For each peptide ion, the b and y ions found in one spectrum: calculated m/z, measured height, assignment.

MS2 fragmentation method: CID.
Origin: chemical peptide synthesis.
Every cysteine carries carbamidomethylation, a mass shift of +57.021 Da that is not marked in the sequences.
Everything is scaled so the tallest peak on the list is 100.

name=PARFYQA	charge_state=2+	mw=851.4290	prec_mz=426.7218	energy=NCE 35
Product m/z | rel. int. | annotation
169.097 | 1 | b2
218.114 | 3 | y2
318.169 | 4 | b5++
325.198 | 5 | b3
381.177 | 4 | y3
382.198 | 100 | b6++
472.267 | 4 | b4
635.330 | 13 | b5
684.346 | 3 | y5
755.383 | 3 | y6
763.389 | 4 | b6

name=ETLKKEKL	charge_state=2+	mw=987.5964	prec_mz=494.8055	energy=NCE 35
Product m/z | rel. int. | annotation
260.197 | 9 | y2
365.211 | 9 | b6++
379.760 | 9 | y6++
389.239 | 3 | y3
429.258 | 100 | b7++
430.284 | 19 | y7++
472.277 | 9 | b4
517.334 | 6 | y4
645.429 | 9 | y5
758.513 | 6 | y6

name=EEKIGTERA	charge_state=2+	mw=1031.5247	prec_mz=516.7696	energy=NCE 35
Product m/z | rel. int. | annotation
246.156 | 9 | y2
259.092 | 2 | b2
375.199 | 5 | y3
387.187 | 5 | b3
387.727 | 42 | y7++
452.248 | 32 | y8++
472.246 | 31 | b8++
476.246 | 9 | y4
500.271 | 17 | b4
533.268 | 100 | y5
557.293 | 2 | b5
646.352 | 55 | y6
774.447 | 6 | y7
787.383 | 1 | b7

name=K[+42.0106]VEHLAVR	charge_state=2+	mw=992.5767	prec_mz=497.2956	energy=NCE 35
Product m/z | rel. int. | annotation
175.119 | 11 | y1
270.181 | 19 | b2
274.187 | 7 | y2
298.187 | 3 | y5++
345.224 | 29 | y3
360.706 | 1 | b6++
362.709 | 4 | y6++
399.224 | 14 | b3
410.240 | 2 | b7++
412.243 | 6 | y7++
458.309 | 26 | y4
536.283 | 13 | b4
595.367 | 44 | y5
649.367 | 16 | b5
720.404 | 10 | b6
724.410 | 100 | y6
819.472 | 19 | b7
823.478 | 10 | y7

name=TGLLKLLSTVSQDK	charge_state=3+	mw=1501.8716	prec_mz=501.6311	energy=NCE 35
Product m/z | rel. int. | annotation
159.076 | 4 | b2
272.160 | 17 | b3
288.653 | 9 | y5++
339.177 | 17 | y6++
370.257 | 9 | b7++
382.693 | 13 | y7++
385.245 | 13 | b4
390.198 | 13 | y3
413.773 | 4 | b8++
439.235 | 4 | y8++
464.297 | 13 | b9++
477.230 | 100 | y4
495.777 | 17 | y9++
513.340 | 9 | b5
557.348 | 9 | b11++
559.824 | 13 | y10++
576.299 | 39 | y5
616.366 | 57 | y11++
626.424 | 9 | b6
672.909 | 43 | y12++
677.346 | 13 | y6
678.890 | 9 | b13++
701.419 | 13 | y13++
739.508 | 17 | b7
764.378 | 22 | y7
826.540 | 13 | b8
927.587 | 13 | b9

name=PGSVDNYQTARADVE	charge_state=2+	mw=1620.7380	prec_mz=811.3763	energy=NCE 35
Product m/z | rel. int. | annotation
242.114 | 2 | b3
341.182 | 4 | b4
433.193 | 1 | y4
456.209 | 33 | b5
570.252 | 5 | b6
583.775 | 1 | y10++
589.294 | 19 | y5
595.283 | 9 | b11++
630.802 | 9 | b12++
641.289 | 1 | y11++
660.331 | 17 | y6
688.315 | 100 | b13++
733.315 | 6 | b7
734.339 | 4 | y13++
737.850 | 54 | b14++
761.379 | 33 | y7
762.850 | 12 | y14++
861.374 | 5 | b8
889.437 | 29 | y8
962.421 | 2 | b9
1033.458 | 4 | b10
1052.501 | 21 | y9
1166.544 | 58 | y10
1189.560 | 7 | b11
1260.597 | 2 | b12
1281.571 | 29 | y11
1375.624 | 3 | b13
1380.639 | 4 | y12
1467.671 | 5 | y13
1524.693 | 3 | y14

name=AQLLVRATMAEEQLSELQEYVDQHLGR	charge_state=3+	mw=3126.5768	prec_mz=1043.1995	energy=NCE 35
Product m/z | rel. int. | annotation
305.675 | 2 | y5++
313.187 | 2 | b3
341.224 | 2 | b6++
345.224 | 10 | y3
363.188 | 2 | y6++
376.742 | 1 | b7++
412.722 | 2 | y7++
426.271 | 3 | b4
482.283 | 31 | y4
492.787 | 2 | b9++
494.254 | 8 | y8++
525.340 | 3 | b5
558.775 | 6 | y9++
592.826 | 26 | b11++
610.342 | 65 | y5
622.805 | 10 | y10++
657.348 | 10 | b12++
679.347 | 15 | y11++
681.441 | 16 | b6
721.377 | 14 | b13++
725.369 | 91 | y6
743.868 | 6 | y12++
752.478 | 13 | b7
777.919 | 24 | b14++
787.384 | 27 | y13++
821.435 | 12 | b15++
824.437 | 75 | y7
843.926 | 22 | y14++
853.525 | 30 | b8
885.956 | 14 | b16++
907.955 | 17 | y15++
942.498 | 18 | b17++
972.477 | 16 | y16++
984.566 | 47 | b9
987.501 | 100 | y8
1006.528 | 13 | b18++
1055.603 | 38 | b10
1071.049 | 12 | b19++
1072.516 | 8 | y18++
1116.543 | 85 | y9
1138.037 | 7 | y19++
1152.581 | 9 | b20++
1184.646 | 46 | b11
1188.560 | 5 | y20++
1202.115 | 5 | b21++
1224.079 | 3 | y21++
1244.602 | 68 | y10
1259.628 | 18 | b22++
1302.130 | 4 | y22++
1313.688 | 34 | b12
1323.658 | 9 | b23++
1351.664 | 7 | y23++
1357.686 | 48 | y11
1392.187 | 40 | b24++
1408.206 | 2 | y24++
1441.747 | 29 | b13
1448.729 | 59 | b25++
1464.748 | 4 | y25++
1477.240 | 9 | b26++
1486.729 | 28 | y12
1528.777 | 3 | y26++
1554.831 | 41 | b14
1573.760 | 31 | y13
1641.863 | 10 | b15
1686.845 | 7 | y14
1770.906 | 22 | b16
1883.990 | 15 | b17

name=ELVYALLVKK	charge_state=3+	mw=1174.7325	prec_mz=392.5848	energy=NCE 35
Product m/z | rel. int. | annotation
147.113 | 1 | y1
243.134 | 15 | b2
244.184 | 4 | y4++
275.208 | 1 | y2
300.726 | 3 | y5++
336.244 | 3 | y6++
342.202 | 1 | b3
374.276 | 17 | y3
417.776 | 11 | y7++
467.310 | 100 | y8++
487.360 | 7 | y4
515.321 | 2 | b9++
523.852 | 3 | y9++
576.303 | 3 | b5
600.444 | 2 | y5
671.481 | 4 | y6
689.387 | 2 | b6

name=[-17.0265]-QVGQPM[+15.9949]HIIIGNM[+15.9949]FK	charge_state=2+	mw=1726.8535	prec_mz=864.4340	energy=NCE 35
Product m/z | rel. int. | annotation
268.129 | 2 | b3
294.181 | 7 | y2
389.171 | 1 | b7++
396.188 | 17 | b4
441.217 | 7 | y3
476.270 | 2 | y8++
493.241 | 9 | b5
502.255 | 3 | b9++
544.800 | 11 | y9++
555.260 | 9 | y4
558.797 | 1 | b10++
587.308 | 2 | b11++
612.281 | 94 | y5
618.317 | 48 | y10++
640.276 | 5 | b6
644.329 | 4 | b12++
666.844 | 82 | y11++
717.847 | 21 | b13++
725.365 | 76 | y6
759.384 | 17 | y13++
777.335 | 45 | b7
791.381 | 15 | b14++
808.918 | 4 | y14++
838.449 | 100 | y7
890.419 | 58 | b8
951.533 | 43 | y8
1003.503 | 69 | b9
1088.592 | 46 | y9
1116.587 | 82 | b10
1173.609 | 7 | b11
1235.628 | 4 | y10
1287.651 | 8 | b12
1332.680 | 31 | y11
1434.687 | 7 | b13
1517.760 | 4 | y13
1581.755 | 6 | b14

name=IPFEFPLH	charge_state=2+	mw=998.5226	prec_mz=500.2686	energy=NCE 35
Product m/z | rel. int. | annotation
156.077 | 5 | y1
211.144 | 3 | b2
358.213 | 2 | b3
366.214 | 3 | y3
395.200 | 5 | y6++
443.727 | 100 | y7++
487.255 | 3 | b4
513.282 | 7 | y4
634.324 | 2 | b5
642.325 | 5 | y5
731.376 | 2 | b6
789.393 | 14 | y6
844.460 | 9 | b7
886.446 | 6 | y7

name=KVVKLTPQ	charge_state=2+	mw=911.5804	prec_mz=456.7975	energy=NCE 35
Product m/z | rel. int. | annotation
147.076 | 13 | y1
228.171 | 12 | b2
244.129 | 94 | y2
293.682 | 1 | y5++
327.239 | 20 | b3
343.216 | 3 | y6++
345.177 | 36 | y3
383.763 | 10 | b7++
392.750 | 5 | y7++
568.418 | 28 | b5
586.356 | 22 | y5
669.466 | 54 | b6
685.424 | 100 | y6
766.519 | 11 | b7
784.493 | 91 | y7